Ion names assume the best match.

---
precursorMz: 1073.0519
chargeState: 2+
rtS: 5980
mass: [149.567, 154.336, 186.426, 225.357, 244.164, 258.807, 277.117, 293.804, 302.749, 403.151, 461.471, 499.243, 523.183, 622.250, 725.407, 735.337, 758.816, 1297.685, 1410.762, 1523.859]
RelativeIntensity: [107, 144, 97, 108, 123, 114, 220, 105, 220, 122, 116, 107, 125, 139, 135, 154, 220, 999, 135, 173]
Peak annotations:
- 244.164: y2
- 277.117: internal FE
- 523.183: b4
- 622.250: b5
- 735.337: b6
- 1297.685: y12
- 1410.762: y13
- 1523.859: y14
Best hit: DMFEVLLPAMQAILEEAPK
Match confidence: 90%
PTMs: none | Monoisotopic mass: 2144.0898 Da | Intensity explained: 56% | Bonds covered: 5 of 18

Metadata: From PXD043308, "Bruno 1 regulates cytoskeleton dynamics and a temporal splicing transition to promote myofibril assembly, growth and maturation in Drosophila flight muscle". Taxon: Drosophila melanogaster. For digestion, trypsin was used. The measurements used Q Exactive HF as the mass spectrometer and HCD for fragmentation.